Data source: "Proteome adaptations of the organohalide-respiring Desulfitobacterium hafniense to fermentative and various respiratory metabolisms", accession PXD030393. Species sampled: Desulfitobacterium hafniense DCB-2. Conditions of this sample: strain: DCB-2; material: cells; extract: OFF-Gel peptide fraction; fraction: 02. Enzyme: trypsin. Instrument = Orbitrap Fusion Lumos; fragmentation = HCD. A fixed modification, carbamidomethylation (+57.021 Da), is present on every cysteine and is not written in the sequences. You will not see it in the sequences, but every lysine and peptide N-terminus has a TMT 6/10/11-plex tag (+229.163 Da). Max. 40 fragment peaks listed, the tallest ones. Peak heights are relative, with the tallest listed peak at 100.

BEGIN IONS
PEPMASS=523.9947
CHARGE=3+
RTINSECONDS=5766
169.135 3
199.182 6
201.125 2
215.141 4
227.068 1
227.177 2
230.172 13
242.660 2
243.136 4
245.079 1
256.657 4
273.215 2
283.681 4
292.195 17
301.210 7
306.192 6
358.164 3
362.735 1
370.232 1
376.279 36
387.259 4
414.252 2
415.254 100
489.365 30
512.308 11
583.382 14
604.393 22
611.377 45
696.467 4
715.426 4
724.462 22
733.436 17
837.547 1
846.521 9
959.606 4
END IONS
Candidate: ANPVIIEDLK [very strong, 99%]
Theoretical neutral mass: 1568.9543 Da | Error: +5.0 ppm | Intensity explained: 90% | Protein match: Isoleucine--tRNA ligase (ileS, B8FT35) | Position in protein: 369-378 | Protein's organism: Desulfitobacterium hafniense | Precursor neutral mass: 1568.962 Da | Stretches of unproven order: none
Peak labels: 199.182 is internal-II-CO, 215.141 is internal-IE-CO, 227.068 is internal-ED-H2O, 227.177 is internal-II, 230.172 is whole tag, 243.136 is internal-IE, 245.079 is internal-ED, 273.215 is a_1, 301.210 is b_1, 358.164 is internal-IED, 376.279 is y_1, 387.259 is a_2, 415.254 is b_2, 489.365 is y_2, 512.308 is b_3, 583.382 is a_4, 604.393 is y_3, 611.377 is b_4, 696.467 is a_5, 715.426 is y_4-H2O, 724.462 is b_5, 733.436 is y_4, 837.547 is b_6, 846.521 is y_5, 959.606 is y_6